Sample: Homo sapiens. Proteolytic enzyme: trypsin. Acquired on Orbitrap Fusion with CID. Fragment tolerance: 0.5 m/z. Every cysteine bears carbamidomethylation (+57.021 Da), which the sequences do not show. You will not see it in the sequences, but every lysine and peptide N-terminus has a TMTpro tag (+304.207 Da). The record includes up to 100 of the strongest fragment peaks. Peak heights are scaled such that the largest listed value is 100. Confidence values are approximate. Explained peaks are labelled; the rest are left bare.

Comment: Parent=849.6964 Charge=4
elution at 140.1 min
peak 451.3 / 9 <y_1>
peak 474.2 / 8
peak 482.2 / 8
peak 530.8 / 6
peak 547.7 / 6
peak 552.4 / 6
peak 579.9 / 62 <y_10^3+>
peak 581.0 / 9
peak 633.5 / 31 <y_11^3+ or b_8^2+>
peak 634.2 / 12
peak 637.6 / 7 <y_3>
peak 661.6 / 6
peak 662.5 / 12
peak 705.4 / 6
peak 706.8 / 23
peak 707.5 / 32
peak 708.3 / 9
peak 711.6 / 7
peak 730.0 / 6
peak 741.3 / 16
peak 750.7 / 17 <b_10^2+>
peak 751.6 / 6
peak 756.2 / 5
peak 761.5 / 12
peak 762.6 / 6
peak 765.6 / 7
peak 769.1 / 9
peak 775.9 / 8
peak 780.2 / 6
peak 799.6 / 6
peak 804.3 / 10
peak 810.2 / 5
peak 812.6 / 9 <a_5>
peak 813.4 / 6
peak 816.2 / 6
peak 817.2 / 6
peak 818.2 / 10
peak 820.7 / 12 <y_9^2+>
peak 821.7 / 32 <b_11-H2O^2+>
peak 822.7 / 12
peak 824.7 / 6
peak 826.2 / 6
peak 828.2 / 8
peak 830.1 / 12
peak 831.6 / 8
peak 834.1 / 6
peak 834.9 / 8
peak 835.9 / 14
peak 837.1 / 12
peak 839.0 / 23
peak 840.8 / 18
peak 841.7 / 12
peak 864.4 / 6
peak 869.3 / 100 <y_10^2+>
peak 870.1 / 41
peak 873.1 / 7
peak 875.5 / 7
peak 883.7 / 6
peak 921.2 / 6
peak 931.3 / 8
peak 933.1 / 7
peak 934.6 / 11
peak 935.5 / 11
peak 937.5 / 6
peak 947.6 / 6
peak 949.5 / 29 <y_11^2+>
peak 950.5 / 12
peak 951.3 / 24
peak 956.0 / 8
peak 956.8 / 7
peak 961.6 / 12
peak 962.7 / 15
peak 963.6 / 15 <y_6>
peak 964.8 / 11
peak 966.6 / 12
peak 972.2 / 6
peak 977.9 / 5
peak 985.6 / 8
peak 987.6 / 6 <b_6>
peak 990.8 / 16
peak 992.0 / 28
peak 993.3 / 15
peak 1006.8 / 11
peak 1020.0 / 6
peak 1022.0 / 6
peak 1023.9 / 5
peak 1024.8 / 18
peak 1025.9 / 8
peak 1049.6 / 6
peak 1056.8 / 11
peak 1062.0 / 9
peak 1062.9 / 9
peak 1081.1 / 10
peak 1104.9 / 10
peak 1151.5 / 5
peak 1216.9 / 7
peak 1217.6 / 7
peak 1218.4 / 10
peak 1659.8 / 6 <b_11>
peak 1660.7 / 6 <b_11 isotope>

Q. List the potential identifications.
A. IYSTAFDYFSCPPKFPTQGEK
Match confidence: 99%
Could also be: none in contention

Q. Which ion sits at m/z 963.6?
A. What appears at m/z 963.6 is y_6, namely the last 6 residues (PTQGEK), charge 1+.

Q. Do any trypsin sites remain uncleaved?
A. The chain stayed uncut after K14, which makes 1.

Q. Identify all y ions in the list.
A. y1, y3, y6, y9, y10 and y11.